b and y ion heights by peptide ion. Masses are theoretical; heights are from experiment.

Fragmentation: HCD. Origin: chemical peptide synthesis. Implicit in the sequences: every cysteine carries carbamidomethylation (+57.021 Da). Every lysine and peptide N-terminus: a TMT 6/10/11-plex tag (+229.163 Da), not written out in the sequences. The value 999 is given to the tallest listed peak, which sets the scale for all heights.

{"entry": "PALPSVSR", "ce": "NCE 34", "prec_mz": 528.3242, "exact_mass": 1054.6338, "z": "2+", "peakList": [[511.344,999,"b3"],[175.119,729,"y1"],[545.304,589,"y5"],[398.260,450,"b2"],[695.429,330,"b5"],[881.529,260,"b7"],[794.497,250,"b6"],[729.425,170,"y7"],[658.388,140,"y6"],[262.151,60,"y2"],[327.223,30,"b1"],[361.219,30,"y3"],[608.397,30,"b4"],[448.251,20,"y4"]]}

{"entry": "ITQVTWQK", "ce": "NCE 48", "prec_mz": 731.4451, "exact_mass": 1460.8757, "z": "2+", "peakList": [[343.254,999,"b1"],[572.361,939,"b3"],[376.276,699,"y1"],[444.302,669,"b2"],[504.334,400,"y2"],[671.429,340,"b4"],[690.414,240,"y3"],[791.461,200,"y4"],[772.477,170,"b5"],[890.530,50,"y5"],[958.556,20,"b6"]]}

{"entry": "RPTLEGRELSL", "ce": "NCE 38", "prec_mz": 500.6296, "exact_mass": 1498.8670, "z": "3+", "peakList": [[219.134,999,"y2"],[132.102,922,"y1"],[193.639,563,"b1^2"],[803.426,538,"y7"],[674.383,512,"y6"],[413.753,461,"b5^2"],[442.264,384,"b6^2"],[386.271,179,"b1"],[916.510,179,"y8"],[1114.610,179,"y10"],[292.690,154,"b3^2"],[349.232,102,"b4^2"],[584.835,77,"b8^2"],[520.314,51,"b7^2"],[557.809,51,"y10^2"],[1017.557,51,"y9"],[332.218,26,"y3"],[684.893,26,"b10^2"]]}

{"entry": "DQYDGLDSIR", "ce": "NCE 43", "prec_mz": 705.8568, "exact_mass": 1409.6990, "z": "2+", "peakList": [[375.235,999,"y3"],[175.119,809,"y1"],[660.367,559,"y6"],[345.197,549,"b1"],[473.256,370,"b2"],[751.346,330,"b4"],[808.367,320,"b5"],[1036.479,160,"b7"],[288.203,110,"y2"],[636.319,110,"b3"],[1066.516,90,"y9"],[490.262,60,"y4"],[921.452,60,"b6"],[775.394,40,"y7"],[938.458,40,"y8"],[1123.510,30,"b8"],[603.346,10,"y5"]]}

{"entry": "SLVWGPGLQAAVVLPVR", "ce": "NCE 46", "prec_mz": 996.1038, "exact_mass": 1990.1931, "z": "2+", "peakList": [[317.202,999,"b1"],[430.286,829,"b2"],[529.355,420,"b3"],[175.119,250,"y1"],[371.240,150,"y3"],[772.456,120,"b5"],[715.434,100,"b4"],[926.530,90,"b7"],[484.324,60,"y4"],[1276.774,50,"y13"],[583.393,40,"y5"],[824.535,30,"y8"],[1039.614,30,"b8"],[1219.752,30,"y12"],[1462.853,30,"y14"],[682.461,20,"y6"],[753.498,20,"y7"],[952.594,20,"y9"],[274.187,10,"y2"],[1065.678,10,"y10"],[1122.699,10,"y11"]]}

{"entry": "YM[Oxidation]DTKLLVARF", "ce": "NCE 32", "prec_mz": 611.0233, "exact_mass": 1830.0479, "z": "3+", "peakList": [[588.887,999,"y8^2"],[655.296,220,"b3"],[613.846,150,"b6^2"],[670.388,150,"b7^2"],[719.918,150,"y10^2"],[557.304,140,"b5^2"],[538.363,100,"y7^2"],[755.441,100,"b9^2"],[393.234,80,"b1"],[646.400,70,"y9^2"],[166.086,60,"y1"],[718.461,40,"y6"],[492.293,30,"y4"],[322.187,20,"y2"]]}

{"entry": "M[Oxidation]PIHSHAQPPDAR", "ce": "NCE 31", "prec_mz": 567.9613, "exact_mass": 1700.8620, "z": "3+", "peakList": [[246.156,999,"y2"],[555.289,579,"y5"],[574.298,380,"b8^2"],[754.384,350,"y7"],[683.347,220,"y6"],[510.268,210,"b7^2"],[728.864,210,"b11^2"],[474.750,170,"b6^2"],[446.225,160,"y8^2"],[175.119,100,"y1"],[489.741,100,"y9^2"],[724.401,100,"b4"],[377.206,90,"b1"],[891.443,90,"y8"],[587.342,80,"b3"],[811.433,80,"b5"],[558.271,70,"y10^2"],[1147.588,60,"b8"],[362.704,50,"b4^2"],[278.148,40,"y5^2"],[406.220,40,"b5^2"],[458.236,40,"y4"],[663.339,40,"y12^2"],[978.475,40,"y9"],[361.183,20,"y3"]]}

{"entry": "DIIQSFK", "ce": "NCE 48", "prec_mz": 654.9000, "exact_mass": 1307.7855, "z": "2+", "peakList": [[345.197,999,"b1"],[458.281,300,"b2"],[376.276,150,"y1"],[571.365,110,"b3"],[610.376,70,"y3"],[523.344,60,"y2"],[699.424,60,"b4"],[738.435,30,"y4"],[786.456,20,"b5"],[851.519,20,"y5"]]}

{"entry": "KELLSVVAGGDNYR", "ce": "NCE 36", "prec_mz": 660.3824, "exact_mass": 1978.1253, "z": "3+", "peakList": [[515.339,999,"b5^2"],[358.739,659,"b2^2"],[564.873,579,"b6^2"],[415.281,569,"b3^2"],[752.332,509,"y7"],[471.823,500,"b4^2"],[452.225,490,"y3"],[614.407,410,"b7^2"],[851.401,370,"y8"],[681.295,320,"y6"],[1037.501,240,"y10"],[175.119,230,"y1"],[649.926,160,"b8^2"],[764.461,150,"b11^2"],[950.469,110,"y9"],[1150.585,100,"y11"],[1029.671,80,"b5"],[294.218,60,"b1^2"],[338.182,50,"y2"],[624.274,50,"y5"],[716.471,50,"b2"],[821.482,50,"b12^2"],[829.555,50,"b3"],[942.639,50,"b4"],[678.437,40,"b9^2"],[903.014,40,"b13^2"],[1263.669,40,"y12"],[587.428,30,"b1"],[1128.739,30,"b6"],[1392.712,30,"y13"],[567.252,20,"y4"],[706.948,20,"b10^2"],[1227.808,10,"b7"]]}

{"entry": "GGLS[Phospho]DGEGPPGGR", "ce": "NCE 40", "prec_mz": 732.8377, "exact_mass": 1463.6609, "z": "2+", "peakList": [[726.353,999,"y8"],[540.289,949,"y6"],[175.119,699,"y1"],[483.267,250,"y5"],[344.213,220,"b2"],[287.192,190,"b1"],[457.297,130,"b3"],[386.215,100,"y4"],[232.140,80,"y2"],[841.380,70,"y9"],[289.162,50,"y3"]]}

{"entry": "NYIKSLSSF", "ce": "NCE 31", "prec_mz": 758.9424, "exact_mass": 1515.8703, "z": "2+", "peakList": [[632.887,999,"b7^2"],[589.371,959,"b6^2"],[676.403,589,"b8^2"],[532.829,450,"b5^2"],[897.524,370,"y6"],[1173.672,310,"y8"],[1010.608,300,"y7"],[507.276,280,"b2"],[620.361,280,"b3"],[489.313,270,"b4^2"],[344.213,260,"b1"]]}

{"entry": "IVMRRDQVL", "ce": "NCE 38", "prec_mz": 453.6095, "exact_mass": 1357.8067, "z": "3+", "peakList": [[500.800,999,"b6^2"],[343.254,522,"b1"],[132.102,454,"y1"],[442.323,431,"b2"],[365.236,114,"b4^2"],[508.787,114,"y8^2"],[231.170,91,"y2"],[573.363,91,"b3"],[729.464,91,"b4"],[564.829,68,"b7^2"],[630.357,68,"y5"],[359.229,45,"y3"],[459.253,45,"y7^2"]]}